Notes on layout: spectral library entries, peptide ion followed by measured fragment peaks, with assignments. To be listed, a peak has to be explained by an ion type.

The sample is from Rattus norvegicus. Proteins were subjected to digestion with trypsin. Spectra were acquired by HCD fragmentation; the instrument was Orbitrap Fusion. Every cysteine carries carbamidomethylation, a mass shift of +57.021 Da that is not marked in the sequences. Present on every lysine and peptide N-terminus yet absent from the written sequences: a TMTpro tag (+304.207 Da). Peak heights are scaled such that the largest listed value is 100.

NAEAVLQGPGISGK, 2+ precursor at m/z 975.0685
[305.214,21] = cleaved tag
[391.263,5] = a1
[419.257,37] = b1
[451.320,24] = y1
[462.299,10] = a2
[490.294,23] = b2
[508.341,37] = y2
[577.363,3] = y3-18
[591.342,9] = a3
[595.373,61] = y3
[619.336,59] = b3
[662.379,9] = a4
[673.347,3] = b4-17
[690.374,94] = b4
[708.457,7] = y4
[761.447,16] = a5
[765.478,6] = y5
[772.415,3] = b5-17
[789.442,100] = b5
[862.531,49] = y6
[874.531,4] = a6
[901.538,4] = y7-18
[902.526,50] = b6
[919.553,86] = y7
[966.062,4] = precursor-18^2+
[966.558,8] = precursor-17^2+
[1002.588,5] = a7
[1013.561,2] = b7-17
[1029.599,7] = y8-18
[1030.585,49] = b7
[1047.611,15] = y8
[1087.605,11] = b8
[1160.695,20] = y9
[1241.679,4] = b10
[1259.763,5] = y10
[1326.769,3] = a11
[1330.802,5] = y11
[1354.764,5] = b11
Certainty: 99%

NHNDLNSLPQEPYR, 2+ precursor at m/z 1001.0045
[136.076,8] = Y immonium
[175.119,54] = y1
[226.118,27] = internal PQ
[233.128,12] = internal PY-28
[252.109,10] = internal HN
[261.123,15] = internal PY
[305.214,30] = cleaved tag
[321.155,15] = y2-17
[355.161,37] = internal PQE
[391.262,17] = a1
[418.208,40] = y3-17
[419.257,76] = b1
[435.234,98] = y3
[528.320,26] = a2
[541.269,14] = b7-18^2+
[541.771,17] = b7-18^2+ isotope
[550.275,9] = b7^2+
[556.315,29] = b2
[564.277,8] = y4
[670.357,14] = b3
[772.360,17] = y6-17
[785.384,40] = b4
[789.387,100] = y6
[898.468,15] = b5
[902.470,12] = y7
[989.502,8] = y8
[992.502,25] = precursor-17^2+
[1012.510,13] = b6
[1013.512,14] = b6 isotope
[1099.541,13] = b7
[1100.547,15] = b7 isotope
[1103.545,16] = y9
[1104.547,18] = y9 isotope
[1194.617,11] = b8-18
[1195.616,16] = b8-18 isotope
[1212.630,8] = b8
[1216.628,46] = y10
Certainty: 99%

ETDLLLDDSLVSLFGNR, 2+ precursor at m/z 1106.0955
[120.081,10] = F immonium
[158.092,8] = y1-17
[175.119,40] = y1
[272.135,8] = y2-17
[289.162,6] = y2
[305.214,27] = cleaved tag
[346.183,17] = y3
[406.261,18] = a1
[431.177,6] = internal LDDS
[434.256,56] = b1
[476.224,11] = y4-17
[493.251,16] = y4
[535.304,16] = b2
[606.335,9] = y5
[650.330,100] = b3
[693.366,20] = y6
[735.418,8] = a4
[763.414,57] = b4
[792.433,12] = y7
[876.498,37] = b5
[989.583,11] = b6
[992.549,97] = y9
[1097.588,17] = precursor-17^2+
[1219.634,11] = b8
[1220.636,15] = b8 isotope
[1222.601,14] = y11
[1306.674,6] = b9
[1335.688,13] = y12
[1561.851,13] = y14
Certainty: 99%

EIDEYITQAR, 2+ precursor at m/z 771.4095
[136.076,23] = Y immonium
[158.092,12] = y1-17
[175.119,61] = y1
[229.129,10] = y2-17
[230.113,15] = internal TQ
[245.077,5] = internal DE
[246.156,12] = y2
[293.113,4] = internal EY
[301.150,6] = internal TQA
[305.214,13] = cleaved tag
[357.188,8] = y3-17
[358.161,7] = internal IDE
[374.214,12] = y3
[406.262,12] = a1
[408.140,8] = internal DEY
[434.257,41] = b1
[458.235,12] = y4-17
[475.262,18] = y4
[519.346,4] = a2
[521.224,8] = internal IDEY
[547.341,11] = b2
[588.346,8] = y5
[662.368,32] = b3
[751.409,39] = y6
[762.904,4] = precursor-17^2+
[763.414,4] = a4
[791.410,46] = b4
[862.441,7] = y7-18
[880.452,100] = y7
[926.478,7] = a5
[954.473,44] = b5
[995.479,15] = y8
[1067.557,11] = b6
[1108.562,30] = y9
Certainty: 99%

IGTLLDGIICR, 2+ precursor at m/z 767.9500
[158.092,3] = y1-17
[175.119,13] = y1
[274.122,2] = internal IC
[286.139,2] = internal LDG
[305.214,9] = cleaved tag
[318.123,14] = y2-17
[335.149,5] = y2
[390.303,12] = a1
[399.223,2] = internal LLDG
[418.298,19] = b1
[431.207,6] = y3-17
[448.233,3] = y3
[475.320,4] = b2
[548.372,1] = a3
[558.357,1] = b3-18
[576.367,7] = b3
[601.312,2] = y5-17
[618.338,100] = y5
[661.456,2] = a4
[671.441,1] = b4-18
[689.451,8] = b4
[716.339,2] = y6-17
[733.365,4] = y6
[802.535,4] = b5
[846.449,3] = y7
[917.562,10] = b6
[959.532,3] = y8
[974.583,9] = b7
[1059.673,2] = a8
[1060.579,2] = y9
[1087.667,4] = b8
[1117.601,13] = y10
Certainty: 99%